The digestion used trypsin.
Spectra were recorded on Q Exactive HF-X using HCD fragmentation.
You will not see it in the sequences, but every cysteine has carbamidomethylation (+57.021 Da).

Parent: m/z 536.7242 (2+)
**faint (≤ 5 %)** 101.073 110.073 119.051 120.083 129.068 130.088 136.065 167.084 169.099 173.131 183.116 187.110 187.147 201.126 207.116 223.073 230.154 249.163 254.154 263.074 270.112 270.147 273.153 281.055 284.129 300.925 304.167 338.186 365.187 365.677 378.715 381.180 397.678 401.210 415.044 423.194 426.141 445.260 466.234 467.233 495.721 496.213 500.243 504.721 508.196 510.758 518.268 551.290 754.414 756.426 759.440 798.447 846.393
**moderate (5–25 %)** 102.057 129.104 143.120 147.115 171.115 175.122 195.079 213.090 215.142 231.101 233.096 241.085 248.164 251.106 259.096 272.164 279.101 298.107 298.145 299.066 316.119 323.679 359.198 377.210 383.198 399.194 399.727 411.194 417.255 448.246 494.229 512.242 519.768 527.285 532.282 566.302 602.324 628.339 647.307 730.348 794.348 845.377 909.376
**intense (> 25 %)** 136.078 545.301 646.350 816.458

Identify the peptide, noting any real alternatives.
YDM[Oxidation]DDIER (confident)

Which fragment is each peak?
ion	m/z
immonium Y	136.078
y5	647.307
y7	909.376
y7-CH4SO	845.377
y1	175.122
y6	794.348
y4	532.282
y6-CH4SO	730.348
a2	251.106
b2	279.101
immonium E	102.057
y3	417.255
y2	304.167
y6-CH4SO²⁺	365.677
b3	426.141
y6²⁺	397.678

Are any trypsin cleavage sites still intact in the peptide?
Count: 0.

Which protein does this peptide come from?
Glutamyl-tRNA reductase (hemA, A0A1D2KTM0, Brochothrix thermosphacta), residues 295 to 302.